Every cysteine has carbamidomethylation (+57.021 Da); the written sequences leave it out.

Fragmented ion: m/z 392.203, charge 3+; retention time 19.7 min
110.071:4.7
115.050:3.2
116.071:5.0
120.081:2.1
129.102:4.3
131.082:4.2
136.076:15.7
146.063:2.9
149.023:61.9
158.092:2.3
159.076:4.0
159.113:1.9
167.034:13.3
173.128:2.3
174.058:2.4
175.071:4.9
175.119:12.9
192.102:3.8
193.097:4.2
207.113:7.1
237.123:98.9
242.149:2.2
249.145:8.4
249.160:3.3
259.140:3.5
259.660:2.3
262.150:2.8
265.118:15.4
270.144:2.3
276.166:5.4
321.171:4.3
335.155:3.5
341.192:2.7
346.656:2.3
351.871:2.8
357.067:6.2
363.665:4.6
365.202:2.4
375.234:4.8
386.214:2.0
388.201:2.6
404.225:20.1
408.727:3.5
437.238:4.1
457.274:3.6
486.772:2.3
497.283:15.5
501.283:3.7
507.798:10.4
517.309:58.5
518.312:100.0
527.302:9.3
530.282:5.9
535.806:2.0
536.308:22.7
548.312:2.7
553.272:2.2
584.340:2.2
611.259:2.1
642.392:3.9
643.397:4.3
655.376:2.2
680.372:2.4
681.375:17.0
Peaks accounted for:
175.12	y1+ +R
530.28	y4+ +HFA
437.24	y6++ +TK(+114.04)
486.77	y7++ +V
158.09	y1-NH3+
175.07	a2+
110.07	imm. H
120.08	imm. F
Candidate sequences:
#1 DSVTK(+114.04)HFAR: 90%
Mods: a diglycine remnant of ubiquitin on K5
Molecular formula: C50H79N17O16
Calculated mass: 1173.5891 Da
Bond coverage: 4 of 8
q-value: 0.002
Stretches of unproven order: D1-S2, T4-K5, H6-A8

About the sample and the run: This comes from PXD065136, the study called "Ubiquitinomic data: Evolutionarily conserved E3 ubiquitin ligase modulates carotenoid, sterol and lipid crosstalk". The sample is from Phaffia rhodozyma. Recorded for this sample: strain: CBS 6938; material: cells; time: 12 h culture; extract: K-ε-GG ubiquitin remnant peptide enrichment. Proteolytic enzyme: trypsin. Mass spectrometer: Q Exactive HF-X. Fragmentation method: HCD.